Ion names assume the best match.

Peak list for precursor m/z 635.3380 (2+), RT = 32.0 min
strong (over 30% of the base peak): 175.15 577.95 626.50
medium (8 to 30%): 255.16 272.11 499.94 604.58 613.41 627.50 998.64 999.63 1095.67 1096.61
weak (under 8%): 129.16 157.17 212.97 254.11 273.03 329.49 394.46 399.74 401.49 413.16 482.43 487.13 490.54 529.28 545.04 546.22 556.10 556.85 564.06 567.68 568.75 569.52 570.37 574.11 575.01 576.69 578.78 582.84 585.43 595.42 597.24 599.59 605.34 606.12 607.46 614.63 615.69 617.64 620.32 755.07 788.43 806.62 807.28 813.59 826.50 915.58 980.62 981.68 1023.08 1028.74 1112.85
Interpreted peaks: 157.17 is y1-18, 175.15 is y1, 254.11 is b2-18, 255.16 is b2-17, 272.11 is b2, 482.43 is b4, 499.94 is y8(2+), 577.95 is y9(2+), 595.42 is b5, 626.50 is parent-18(2+), 788.43 is y6, 998.64 is y8, 999.63 is y8 isotope, 1095.67 is b9, 1096.61 is b9 isotope
Best candidate: DRPLLTHFDR [confident]
Formula: C56H88N18O16; Mass error: -0.9 ppm

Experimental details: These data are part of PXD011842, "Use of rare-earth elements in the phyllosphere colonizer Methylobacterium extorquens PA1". In terms of species, the sample is from Methylorubrum extorquens PA1. Conditions of this sample: strain: PA1; material: bacterial cells; setting: in planta (Arabidopsis thaliana phyllosphere). The proteins were cleaved with trypsin. Peptides were fragmented with HCD and the spectra were recorded on Orbitrap Fusion. Fragment m/z values are accurate only to about 0.5.